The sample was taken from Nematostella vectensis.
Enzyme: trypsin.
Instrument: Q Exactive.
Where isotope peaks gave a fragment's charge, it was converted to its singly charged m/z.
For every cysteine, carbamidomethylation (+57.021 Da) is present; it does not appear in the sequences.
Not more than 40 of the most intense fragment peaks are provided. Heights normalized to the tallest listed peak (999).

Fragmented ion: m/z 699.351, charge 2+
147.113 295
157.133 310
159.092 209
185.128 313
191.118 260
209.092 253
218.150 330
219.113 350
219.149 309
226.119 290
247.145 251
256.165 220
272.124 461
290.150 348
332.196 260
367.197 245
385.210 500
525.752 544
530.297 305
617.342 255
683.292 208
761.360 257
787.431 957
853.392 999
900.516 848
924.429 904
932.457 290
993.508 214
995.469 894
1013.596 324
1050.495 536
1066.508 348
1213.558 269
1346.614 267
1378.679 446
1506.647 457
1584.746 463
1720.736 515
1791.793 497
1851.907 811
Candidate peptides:
  LAFAAAGIEYEDK | 99%
Molecular formula: C64H96N14O21; Bonds covered: 7 of 12; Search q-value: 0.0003
Assigned peaks: 147.113 = y1+; 157.133 = a2+; 185.128 = b2+; 290.150 = internal-AFA; 332.196 = b3+; 683.292 = y5+; 853.392 = y7+; 924.429 = y8+; 995.469 = y9+; 1066.508 = y10+